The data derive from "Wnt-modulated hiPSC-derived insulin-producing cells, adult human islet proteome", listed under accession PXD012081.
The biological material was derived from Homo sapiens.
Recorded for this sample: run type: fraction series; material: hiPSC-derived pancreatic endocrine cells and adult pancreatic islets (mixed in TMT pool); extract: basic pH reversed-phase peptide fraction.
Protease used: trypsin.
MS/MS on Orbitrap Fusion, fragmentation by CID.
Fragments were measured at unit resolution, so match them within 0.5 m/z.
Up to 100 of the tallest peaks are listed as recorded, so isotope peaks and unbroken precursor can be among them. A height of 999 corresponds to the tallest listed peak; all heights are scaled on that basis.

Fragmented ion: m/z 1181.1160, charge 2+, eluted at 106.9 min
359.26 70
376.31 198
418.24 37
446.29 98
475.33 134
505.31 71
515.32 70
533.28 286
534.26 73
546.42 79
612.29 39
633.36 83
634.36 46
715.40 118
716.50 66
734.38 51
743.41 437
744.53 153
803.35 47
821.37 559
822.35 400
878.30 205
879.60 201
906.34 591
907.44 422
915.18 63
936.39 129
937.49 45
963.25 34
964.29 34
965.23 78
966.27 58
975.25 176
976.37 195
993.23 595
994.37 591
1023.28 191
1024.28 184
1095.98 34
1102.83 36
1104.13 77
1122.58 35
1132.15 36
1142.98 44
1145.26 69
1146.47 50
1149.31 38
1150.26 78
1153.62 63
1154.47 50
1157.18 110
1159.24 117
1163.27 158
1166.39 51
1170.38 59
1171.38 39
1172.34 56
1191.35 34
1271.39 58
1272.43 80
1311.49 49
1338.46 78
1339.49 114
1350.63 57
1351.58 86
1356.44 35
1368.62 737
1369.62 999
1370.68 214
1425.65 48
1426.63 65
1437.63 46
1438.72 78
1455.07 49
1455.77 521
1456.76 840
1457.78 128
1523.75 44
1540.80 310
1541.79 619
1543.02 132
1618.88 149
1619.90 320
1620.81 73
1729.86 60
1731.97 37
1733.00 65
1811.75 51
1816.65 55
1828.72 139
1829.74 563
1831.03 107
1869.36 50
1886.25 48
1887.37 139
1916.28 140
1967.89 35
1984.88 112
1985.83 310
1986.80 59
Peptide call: [TMT6plex]-ESSPLYSPTFSDSTSAVK[TMT6plex] (confidence 99%)
Modified residues: a TMT 6/10/11-plex tag on the N-terminus and a TMT 6/10/11-plex tag on K18; Calculated mass: 2360.2153 Da; Matched intensity: 51%; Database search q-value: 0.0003; Taxon: Homo sapiens; Measured neutral mass: 2360.217 Da; Order taken from the database: E1-S2, P8-T9
Marked peaks:
376.31	y1
418.24	a2
446.29	b2
475.33	y2
505.31	a3
515.32	b3-H2O
533.28	b3
534.26	b3 isotope
546.42	y3
612.29	b4-H2O
633.36	y4
634.36	y4 isotope
715.40	a5
734.38	y5
743.41	b5
744.53	b5 isotope
803.35	y6-H2O
821.37	y6
878.30	a6
906.34	b6
907.44	b6 isotope
936.39	y7
937.49	y7 isotope
975.25	b7-H2O
976.37	b7-NH3
993.23	b7
1023.28	y8
1153.62	y9-NH3
1154.47	y9-NH3 isotope
1170.38	y9
1171.38	y9 isotope
1191.35	b9
1338.46	b10
1350.63	y11-H2O
1351.58	y11-NH3
1368.62	y11
1425.65	b11
1437.63	y12-H2O
1438.72	y12-NH3
1455.77	y12
1540.80	b12
1618.88	y13
1731.97	y14
1811.75	y15-NH3
1828.72	y15
1967.89	b17-H2O
1984.88	y17-H2O
1985.83	b17
1986.80	b17 isotope